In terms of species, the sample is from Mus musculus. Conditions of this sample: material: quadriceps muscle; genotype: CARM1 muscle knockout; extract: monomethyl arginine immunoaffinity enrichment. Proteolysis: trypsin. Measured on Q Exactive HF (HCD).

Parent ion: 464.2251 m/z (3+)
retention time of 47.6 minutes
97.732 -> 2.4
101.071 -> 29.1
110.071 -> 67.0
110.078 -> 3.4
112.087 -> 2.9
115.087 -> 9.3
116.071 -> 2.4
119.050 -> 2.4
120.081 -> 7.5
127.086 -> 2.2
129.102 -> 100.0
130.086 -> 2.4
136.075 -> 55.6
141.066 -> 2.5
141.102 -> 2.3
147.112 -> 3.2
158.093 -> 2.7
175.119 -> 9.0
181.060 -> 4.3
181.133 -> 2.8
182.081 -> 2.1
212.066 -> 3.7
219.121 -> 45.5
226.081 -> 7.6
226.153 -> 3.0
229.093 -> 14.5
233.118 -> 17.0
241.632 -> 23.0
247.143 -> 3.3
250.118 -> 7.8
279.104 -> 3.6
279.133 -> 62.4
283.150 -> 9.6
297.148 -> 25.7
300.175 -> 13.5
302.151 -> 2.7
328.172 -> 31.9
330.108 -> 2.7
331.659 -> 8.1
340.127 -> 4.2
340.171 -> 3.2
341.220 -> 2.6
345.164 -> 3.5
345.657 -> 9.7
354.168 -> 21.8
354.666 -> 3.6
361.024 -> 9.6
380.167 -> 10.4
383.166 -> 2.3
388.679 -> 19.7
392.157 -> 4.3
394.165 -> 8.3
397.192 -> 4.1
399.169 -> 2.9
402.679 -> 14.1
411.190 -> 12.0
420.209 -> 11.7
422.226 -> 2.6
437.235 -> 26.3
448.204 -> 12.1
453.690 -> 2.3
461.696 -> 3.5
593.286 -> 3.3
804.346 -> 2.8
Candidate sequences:
1. [+57.0215]-RGGHQNNYKPY 0.60
2. RGGH[+57.0215]QNNYKPY 0.05
3. something unlisted 0.35
Precursor neutral mass: 1389.653 Da
What each peak is, taking the likeliest candidate: 182.08 is y1 | 279.13 is y2 | 328.17 is b3 | 233.12 is b4^2 | 593.29 is b5 | 297.15 is b5^2 | 354.17 is b6^2 | 411.19 is b7^2 | 448.20 is b4-NH3 | 345.16 is b6-H2O^2 | 345.66 is b6-NH3^2 | 804.35 is b7-NH3 | 402.68 is b7-NH3^2 | 300.18 is a3 | 226.15 is internal KP | 229.09 is internal NN | 380.17 is internal HQN | 392.16 is internal NNY | 101.07 is imm. Q | 110.07 is imm. H | 112.09 is imm. R-NH3 | 136.08 is imm. Y